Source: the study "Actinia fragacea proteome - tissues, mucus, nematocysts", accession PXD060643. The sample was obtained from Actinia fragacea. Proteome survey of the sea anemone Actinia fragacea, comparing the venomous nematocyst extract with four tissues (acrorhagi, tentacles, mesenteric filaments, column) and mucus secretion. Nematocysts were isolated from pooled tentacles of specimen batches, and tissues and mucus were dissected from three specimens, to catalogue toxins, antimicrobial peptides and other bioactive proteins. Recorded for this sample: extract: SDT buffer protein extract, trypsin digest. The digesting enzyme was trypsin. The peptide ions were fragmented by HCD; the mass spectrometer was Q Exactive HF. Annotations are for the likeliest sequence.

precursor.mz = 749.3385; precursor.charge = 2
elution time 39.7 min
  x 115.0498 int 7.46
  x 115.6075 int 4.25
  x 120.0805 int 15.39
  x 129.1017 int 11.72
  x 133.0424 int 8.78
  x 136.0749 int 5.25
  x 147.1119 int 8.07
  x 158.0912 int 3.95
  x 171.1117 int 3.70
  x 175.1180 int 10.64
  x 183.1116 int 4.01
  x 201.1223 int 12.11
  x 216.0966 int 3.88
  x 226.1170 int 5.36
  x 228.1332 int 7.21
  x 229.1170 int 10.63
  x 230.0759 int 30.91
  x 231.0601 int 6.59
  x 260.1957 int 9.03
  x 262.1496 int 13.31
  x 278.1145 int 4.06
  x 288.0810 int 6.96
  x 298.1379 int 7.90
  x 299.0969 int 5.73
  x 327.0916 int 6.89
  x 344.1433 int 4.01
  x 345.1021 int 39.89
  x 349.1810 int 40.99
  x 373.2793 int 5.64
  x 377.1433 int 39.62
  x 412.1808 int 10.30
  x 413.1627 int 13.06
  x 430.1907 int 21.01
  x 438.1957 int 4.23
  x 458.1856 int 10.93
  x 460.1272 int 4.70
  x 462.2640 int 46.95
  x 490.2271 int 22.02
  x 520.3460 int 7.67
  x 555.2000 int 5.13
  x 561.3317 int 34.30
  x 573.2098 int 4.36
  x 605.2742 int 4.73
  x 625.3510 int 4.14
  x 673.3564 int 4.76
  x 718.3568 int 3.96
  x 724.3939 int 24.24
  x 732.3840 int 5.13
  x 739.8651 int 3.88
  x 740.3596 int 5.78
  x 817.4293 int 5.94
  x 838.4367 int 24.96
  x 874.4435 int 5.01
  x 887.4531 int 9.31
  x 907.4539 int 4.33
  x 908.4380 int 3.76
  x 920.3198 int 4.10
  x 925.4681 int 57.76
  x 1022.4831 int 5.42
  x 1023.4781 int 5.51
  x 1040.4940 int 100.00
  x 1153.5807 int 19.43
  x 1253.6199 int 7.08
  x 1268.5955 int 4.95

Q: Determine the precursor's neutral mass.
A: 1496.662 Da, which is the difference m/z − 1.00728 multiplied by 2.

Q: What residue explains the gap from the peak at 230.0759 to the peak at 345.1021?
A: For a gap of 115.0262, the match is aspartate (D), with residue mass 115.0269.

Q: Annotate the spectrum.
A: y9 1040.49, y8 925.47, y4 462.26, y3 349.18, b4 345.10, y5 561.33, b3 230.08, y7 838.44, y6 724.39, a5 430.19, y10 1153.58, y2 262.15, int LS 201.12, b5 458.19, y1 175.12, int DL 229.12, b2 115.05, int GDD 288.08, b4-H2O 327.09, int DD 231.06, y9-H2O isotope 1023.48, y9-H2O 1022.48, immonium Y 136.07, b6-H2O 555.20, y11 1268.60, b6 573.21, y8-H2O 907.45, b9-NH3 920.32, int NY 278.11, int LS-H2O 183.11, int DDL 344.14, y1-NH3 158.09, y8-NH3 908.44

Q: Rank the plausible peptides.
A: GGDDLDSNYVLSSR
Confidence in the match: very high, 99%

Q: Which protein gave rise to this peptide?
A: creatine kinase (LOC116305716, A0A6P8IWT5, Actinia tenebrosa), residues 114 to 127.

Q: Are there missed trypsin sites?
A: Zero missed sites.

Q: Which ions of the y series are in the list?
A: y1, y2, y3, y4, y5, y6, y7, y8, y9, y10 and y11.

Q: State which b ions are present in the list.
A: b2, b3, b4, b5 and b6.